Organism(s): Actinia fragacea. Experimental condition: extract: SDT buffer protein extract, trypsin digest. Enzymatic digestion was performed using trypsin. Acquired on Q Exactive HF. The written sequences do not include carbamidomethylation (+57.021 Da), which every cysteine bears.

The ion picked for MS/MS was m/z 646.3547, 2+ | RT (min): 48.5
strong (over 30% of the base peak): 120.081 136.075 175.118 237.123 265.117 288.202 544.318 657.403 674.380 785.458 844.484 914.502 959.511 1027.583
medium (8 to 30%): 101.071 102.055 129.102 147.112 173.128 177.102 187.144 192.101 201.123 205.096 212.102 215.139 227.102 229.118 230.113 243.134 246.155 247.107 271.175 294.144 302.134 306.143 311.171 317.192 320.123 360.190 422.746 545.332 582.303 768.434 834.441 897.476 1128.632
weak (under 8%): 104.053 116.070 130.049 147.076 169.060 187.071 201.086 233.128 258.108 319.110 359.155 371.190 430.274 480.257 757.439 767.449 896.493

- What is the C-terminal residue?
  R (arginine).

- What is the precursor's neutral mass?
  With 1.00728 as the proton mass, (m/z − 1.00728) × 2 = 1290.695 Da.

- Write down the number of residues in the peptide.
  Length: 11 residues.

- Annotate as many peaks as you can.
  - 175.118: y1+
- 246.155: y2+
- 317.192: y3+
- 430.274: y4+
- 544.318: y5+
- 657.403: y6+
- 785.458: y7+
- 914.502: y8+
- 1027.583: y9+
- 1128.632: y10+
- 265.117: b2+
- 768.434: y7-NH3+
- 896.493: y8-H2O+
- 897.476: y8-NH3+
- 247.107: b2-H2O+
- 360.190: b3-H2O+
- 237.123: a2+
- 187.144: internal TI-CO
- 215.139: internal TI
- 230.113: internal EQ-CO
- 243.134: internal IE
- 258.108: internal EQ
- 371.190: internal IEQ
- 101.071: Q immonium
- 102.055: E immonium
- 136.075: Y immonium

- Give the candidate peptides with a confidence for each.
  YTIEQLNLAAR (confidence 99%)

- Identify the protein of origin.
  Uncharacterized protein LOC116296003 (LOC116296003, A0A6P8I4J0, Actinia tenebrosa), residues 48 to 58.

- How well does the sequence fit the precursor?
  The calculated m/z comes out at 646.3539, for an error of +1.3 ppm.

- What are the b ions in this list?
  b2.

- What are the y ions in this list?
  y1, y2, y3, y4, y5, y6, y7, y8, y9 and y10.